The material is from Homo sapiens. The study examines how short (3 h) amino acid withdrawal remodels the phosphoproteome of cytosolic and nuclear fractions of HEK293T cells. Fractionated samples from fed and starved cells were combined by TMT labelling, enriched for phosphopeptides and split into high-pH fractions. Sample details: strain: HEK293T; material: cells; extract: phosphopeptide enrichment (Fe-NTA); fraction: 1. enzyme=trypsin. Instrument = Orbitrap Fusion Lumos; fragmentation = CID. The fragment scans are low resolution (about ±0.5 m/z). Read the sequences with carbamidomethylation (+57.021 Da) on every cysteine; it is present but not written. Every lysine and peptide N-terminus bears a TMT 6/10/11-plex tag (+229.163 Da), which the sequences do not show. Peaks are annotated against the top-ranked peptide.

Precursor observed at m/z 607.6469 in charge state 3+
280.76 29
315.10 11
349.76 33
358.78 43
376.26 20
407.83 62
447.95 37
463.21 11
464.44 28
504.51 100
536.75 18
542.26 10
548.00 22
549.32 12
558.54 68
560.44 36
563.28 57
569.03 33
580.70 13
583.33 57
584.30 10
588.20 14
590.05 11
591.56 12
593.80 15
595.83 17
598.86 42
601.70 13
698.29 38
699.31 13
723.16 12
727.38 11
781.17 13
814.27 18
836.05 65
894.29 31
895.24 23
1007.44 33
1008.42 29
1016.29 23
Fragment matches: 504.51 b7++ | 407.83 y5++ | 358.78 y5-H3PO4++ | 447.95 b6++ | 560.44 y3+ | 1007.44 b7+ | 894.29 b6+ | 280.76 y3++ | 464.44 y6++ | 548.00 b8++ | 376.26 y1+ | 814.27 y5+ | 781.17 b5+ | 601.70 precursor-H2O+++ | 723.16 b11++ | 315.10 y4-H3PO4++ | 463.21 y2+ | 727.38 y4+ | 542.26 y3-H2O+
Proposed sequence: AAMYDIISS[+79.9663]PSK
Chance of being right: 98%
Formula: C72[13C]8H132N15[15N]2O26PS; Precursor error: -0.4 ppm; Backbone bonds with an ion: 7 of 11; Neutral mass: 1819.919 Da; Order taken from the database: A1-D5